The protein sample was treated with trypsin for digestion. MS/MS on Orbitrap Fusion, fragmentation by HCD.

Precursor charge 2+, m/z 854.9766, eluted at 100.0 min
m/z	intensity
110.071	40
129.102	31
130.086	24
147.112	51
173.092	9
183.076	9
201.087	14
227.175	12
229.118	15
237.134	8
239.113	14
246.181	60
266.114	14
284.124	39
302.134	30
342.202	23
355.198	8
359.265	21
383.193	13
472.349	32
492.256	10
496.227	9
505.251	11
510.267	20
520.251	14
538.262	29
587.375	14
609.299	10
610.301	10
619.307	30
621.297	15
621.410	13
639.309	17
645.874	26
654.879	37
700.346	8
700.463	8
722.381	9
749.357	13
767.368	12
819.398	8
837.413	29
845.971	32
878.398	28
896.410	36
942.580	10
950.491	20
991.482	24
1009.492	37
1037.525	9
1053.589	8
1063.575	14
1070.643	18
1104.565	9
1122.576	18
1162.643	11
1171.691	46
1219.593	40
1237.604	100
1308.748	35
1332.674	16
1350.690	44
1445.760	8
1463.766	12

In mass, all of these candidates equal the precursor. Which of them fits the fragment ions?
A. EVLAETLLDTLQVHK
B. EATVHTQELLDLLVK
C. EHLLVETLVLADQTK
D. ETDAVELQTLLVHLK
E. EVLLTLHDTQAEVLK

B (EATVHTQELLDLLVK). Matching b and y ions: 3 for A, 24 for B, 1 for C, 1 for D and 5 for E.

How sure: 0.99
Assigned peaks:
ion	m/z
imm. H	110.071
y1-18	129.102
y1-17	130.086
y1	147.112
a2	173.092
b2-18	183.076
b2	201.087
LL internal	227.175
LD internal	229.118
VH internal	237.134
HT internal	239.113
y2	246.181
b3-18	284.124
b3	302.134
LLD internal	342.202
y3	359.265
b4-18	383.193
y4	472.349
b9^2+	505.251
a5	510.267
b5-18	520.251
b5	538.262
y5	587.375
b11-18^2+	610.301
b11^2+	619.307
b6-18	621.297
b6	639.309
y11-18^2+	645.874
y11^2+	654.879
y6	700.463
b7-18	749.357
b7	767.368
p-18^2+	845.971
b8-18	878.398
b8	896.410
y8	942.580
b9-18	991.482
b9	1009.492
y9	1070.643
b10-18	1104.565
b10	1122.576
y10	1171.691
b11-18	1219.593
b11	1237.604
y11	1308.748
b12-18	1332.674
b12	1350.690
b13-18	1445.760
b13	1463.766